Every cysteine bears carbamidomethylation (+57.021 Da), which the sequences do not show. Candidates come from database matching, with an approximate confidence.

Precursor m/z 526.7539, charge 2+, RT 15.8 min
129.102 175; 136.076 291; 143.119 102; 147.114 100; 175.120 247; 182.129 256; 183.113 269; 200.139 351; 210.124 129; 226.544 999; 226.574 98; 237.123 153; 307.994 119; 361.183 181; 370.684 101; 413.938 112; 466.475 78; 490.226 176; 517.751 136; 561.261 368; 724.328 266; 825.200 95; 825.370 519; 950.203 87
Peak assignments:
175.120 y1
361.183 y3
490.226 y4
561.261 y5
724.328 y6
825.370 y7
210.124 b2-H2O
200.139 a2
517.751 precursor-H2O++
136.076 Imm-Y
Proposed sequence: QVTYAEGER
How sure: 99%
Modifications: none | Theoretical neutral mass: 1051.4934 Da | Error: -0.2 ppm | Explained intensity: 49% | Bond coverage: 6 of 8 | Neutral mass: 1051.493 Da | Order not fixed by the main ion series: Q1-V2, G7-E8

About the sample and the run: The sample was obtained from Fomitopsis pinicola. Proteins were cut into peptides with trypsin. MS instrument: Orbitrap Exploris 480.